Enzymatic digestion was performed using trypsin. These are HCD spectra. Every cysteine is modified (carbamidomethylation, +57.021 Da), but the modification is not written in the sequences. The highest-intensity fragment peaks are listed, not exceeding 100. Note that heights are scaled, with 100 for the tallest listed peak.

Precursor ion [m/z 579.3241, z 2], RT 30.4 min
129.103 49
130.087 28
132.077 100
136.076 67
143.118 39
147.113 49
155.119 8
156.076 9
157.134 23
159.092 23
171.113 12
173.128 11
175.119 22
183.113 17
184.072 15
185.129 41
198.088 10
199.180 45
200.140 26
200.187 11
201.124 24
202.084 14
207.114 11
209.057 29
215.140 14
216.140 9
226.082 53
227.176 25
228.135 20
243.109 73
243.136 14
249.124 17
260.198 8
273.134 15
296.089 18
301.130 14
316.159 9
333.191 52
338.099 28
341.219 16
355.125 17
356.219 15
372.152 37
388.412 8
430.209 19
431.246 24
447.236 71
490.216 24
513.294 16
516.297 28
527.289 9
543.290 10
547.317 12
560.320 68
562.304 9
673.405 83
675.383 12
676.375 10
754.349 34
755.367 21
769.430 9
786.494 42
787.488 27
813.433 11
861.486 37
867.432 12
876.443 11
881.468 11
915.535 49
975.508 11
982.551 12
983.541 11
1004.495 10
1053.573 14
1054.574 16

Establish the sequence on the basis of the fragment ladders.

The neutral mass is 1156.634 Da for the 2+ precursor at m/z 579.3241.

Beginning at water plus a proton (19.018), read the y ions from the C-terminus:
y1 147.113: +128.095 = K
y2 333.191: +186.078 = W
y3 447.236: +114.045 = N
y4 560.320: +113.084 = L/I
y5 673.405: +113.085 = L/I
y6 786.494: +113.089 = L/I
y7 915.535: +129.041 = E
The whole peptide (MH+) lies 242.11 above the last y ion, matching maybe N + Q; order not shown

b-ion series, N-terminus onward, starting at 1.007 (a proton):
b2 243.109: +242.102 = maybe N + Q; order not shown
b3 372.152: +129.043 = E

So far the sequence reads <242.102>ELLLNWK, with masses in place of the unread parts. Leu and Ile weigh the same, so both are written L.

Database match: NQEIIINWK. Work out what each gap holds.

242.102 = NQ (calculated 242.102)
Its calculated mass is 1156.624 Da, and the precursor gives 1156.634.

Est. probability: 99%
Peaks accounted for: 147.113 (y1), 333.191 (y2), 447.236 (y3), 560.320 (y4), 673.405 (y5), 786.494 (y6), 915.535 (y7), 243.109 (b2), 372.152 (b3), 129.103 (y1-H2O), 130.087 (y1-NH3), 430.209 (y3-NH3), 543.290 (y4-NH3), 513.294 (y8-H2O^2), 226.082 (b2-NH3), 355.125 (b3-NH3), 341.219 (int. IIN), 356.219 (int. EII), 159.092 (immonium W)